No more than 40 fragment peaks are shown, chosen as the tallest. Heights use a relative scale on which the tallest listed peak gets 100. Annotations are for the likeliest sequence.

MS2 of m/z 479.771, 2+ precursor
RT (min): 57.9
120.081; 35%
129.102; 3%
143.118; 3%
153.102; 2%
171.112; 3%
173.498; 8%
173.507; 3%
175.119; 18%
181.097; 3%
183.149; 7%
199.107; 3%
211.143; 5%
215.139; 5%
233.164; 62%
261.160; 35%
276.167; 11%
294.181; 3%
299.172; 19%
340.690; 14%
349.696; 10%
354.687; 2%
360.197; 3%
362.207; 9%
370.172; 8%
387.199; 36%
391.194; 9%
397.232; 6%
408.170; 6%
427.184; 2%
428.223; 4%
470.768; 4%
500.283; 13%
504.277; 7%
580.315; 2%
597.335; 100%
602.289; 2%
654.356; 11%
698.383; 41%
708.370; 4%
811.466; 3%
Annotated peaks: 120.08 -> immonium F, 171.11 -> internal-TP-CO, 175.12 -> y1, 181.10 -> internal-TP-H2O, 183.15 -> internal-PL-CO, 199.11 -> internal-TP, 211.14 -> internal-PL, 215.14 -> internal-LT, 233.16 -> a2, 261.16 -> b2, 299.17 -> y5++, 340.69 -> y6-H2O++, 349.70 -> y6++, 362.21 -> b3, 370.17 -> y3-NH3, 387.20 -> y3, 397.23 -> y7-H2O++, 470.77 -> precursor-H2O++, 500.28 -> y4, 597.34 -> y5, 698.38 -> y6, 811.47 -> y7
Peptide call: FLTPLPDR
How sure: 0.99
Other candidates: -
Mods: none
Chemical formula: C45H71N11O12
Calculated monoisotopic mass: 957.5284 Da
Share of listed intensity explained: 84%
Observed mass: 957.527 Da

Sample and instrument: Material from Sus scrofa was analysed. Experimental condition: material: vocal fold; treatment: native (not decellularized). The proteins had been digested by trypsin. MS used: Orbitrap Fusion.